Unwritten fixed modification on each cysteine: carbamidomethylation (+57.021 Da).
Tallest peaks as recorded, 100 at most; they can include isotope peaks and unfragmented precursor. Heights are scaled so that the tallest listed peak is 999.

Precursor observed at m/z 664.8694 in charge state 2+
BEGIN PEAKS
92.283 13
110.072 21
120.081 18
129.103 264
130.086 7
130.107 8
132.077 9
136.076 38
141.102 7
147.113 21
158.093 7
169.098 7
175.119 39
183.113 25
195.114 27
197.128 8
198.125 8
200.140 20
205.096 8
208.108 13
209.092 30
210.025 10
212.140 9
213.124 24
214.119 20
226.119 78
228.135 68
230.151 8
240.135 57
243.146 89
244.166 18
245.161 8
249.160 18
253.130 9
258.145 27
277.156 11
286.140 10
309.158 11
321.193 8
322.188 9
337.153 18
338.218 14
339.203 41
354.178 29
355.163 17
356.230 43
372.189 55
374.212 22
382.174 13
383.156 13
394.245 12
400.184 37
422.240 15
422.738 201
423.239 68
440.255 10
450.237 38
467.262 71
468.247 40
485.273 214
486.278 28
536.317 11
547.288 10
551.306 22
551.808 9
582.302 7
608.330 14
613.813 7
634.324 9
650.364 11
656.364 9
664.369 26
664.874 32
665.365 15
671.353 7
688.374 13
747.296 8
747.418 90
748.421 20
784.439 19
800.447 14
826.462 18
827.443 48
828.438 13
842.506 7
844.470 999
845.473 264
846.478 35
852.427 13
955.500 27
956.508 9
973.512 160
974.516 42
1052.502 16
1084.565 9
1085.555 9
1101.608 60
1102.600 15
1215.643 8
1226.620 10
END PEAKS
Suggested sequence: INKEPPNITFR, 0.99
Monoisotopic mass: 1327.7248 Da | Cleavages seen: 9 of 10 | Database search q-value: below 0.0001 | From protein: Ribosome-interacting GTPase 1 (FUG_LOCUS122124, A0A4E9D638) | Location: 1705-1715 | Protein's organism: Gibberella zeae | Stretches of unproven order: I8-T9
Ion assignments: 120.081 imm(F), 158.093 y1-NH3, 175.119 y1, 195.114 int PP, 200.140 a2, 228.135 b2, 230.151 int KE-CO, 240.135 int KE-H2O, 243.146 int NK, 258.145 int KE, 309.158 int PPN, 322.188 y2, 338.218 b3-H2O, 339.203 b3-NH3, 354.178 int NKE-H2O, 356.230 b3, 372.189 int NKE, 374.212 y6++, 422.240 int PPNI, 422.738 y7++, 423.239 y7++ isotope, 467.262 b4-H2O, 468.247 b4-NH3, 485.273 b4, 486.278 b4 isotope, 536.317 y4, 551.306 y9++, 551.808 y9++ isotope, 608.330 y10++, 650.364 y5, 656.364 precursor-NH3++, 664.874 precursor++, 747.418 y6, 748.421 y6 isotope, 826.462 y7-H2O, 827.443 y7-NH3, 844.470 y7, 845.473 y7 isotope, 846.478 y7 2nd isotope, 955.500 y8-H2O, 956.508 y8-H2O isotope, 973.512 y8, 974.516 y8 isotope, 1101.608 y9, 1215.643 y10

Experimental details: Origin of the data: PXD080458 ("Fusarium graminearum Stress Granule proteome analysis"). Taxon: Fusarium graminearum. The digestion used trypsin. The instrument was Q Exactive.